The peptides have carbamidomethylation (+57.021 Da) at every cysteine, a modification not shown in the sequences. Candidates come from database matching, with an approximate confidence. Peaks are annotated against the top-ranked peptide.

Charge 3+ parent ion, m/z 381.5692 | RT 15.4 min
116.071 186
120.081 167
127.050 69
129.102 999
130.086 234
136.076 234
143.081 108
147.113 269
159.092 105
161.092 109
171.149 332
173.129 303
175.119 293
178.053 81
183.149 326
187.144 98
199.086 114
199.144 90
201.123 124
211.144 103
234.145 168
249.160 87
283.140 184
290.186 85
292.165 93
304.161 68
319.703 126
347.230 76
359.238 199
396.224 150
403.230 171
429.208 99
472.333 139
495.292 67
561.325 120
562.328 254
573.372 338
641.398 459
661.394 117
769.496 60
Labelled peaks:
y1 147.11
y6 641.40
y7 769.50
b2 211.14
y1-H2O 129.10
y1-NH3 130.09
a2 183.15
PGQ internal 283.14
PGQI internal 396.22
PGQIV internal 495.29
imm Y 136.08
Call: PIYKPGQIVK (0.90)
Modifications: none
Formula: C55H91N13O13
Theoretical neutral mass: 1141.6859 Da
Explained intensity: 42%
Bonds covered: 4 of 9
Order taken from the database: P1-I2, P5-V9

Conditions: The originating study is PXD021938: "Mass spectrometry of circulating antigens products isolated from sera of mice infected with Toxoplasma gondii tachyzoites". The study looks for circulating Toxoplasma gondii antigens in the serum of mice with acute infection with the virulent RH strain. Serum taken 60 h after challenge was immunoprecipitated with anti-excretory-secretory antigen serum and the pulled-down proteins were identified by LC-MS/MS. The single run holds this one pull-down. Digestion protease: trypsin. Instrument of acquisition: Q Exactive HF.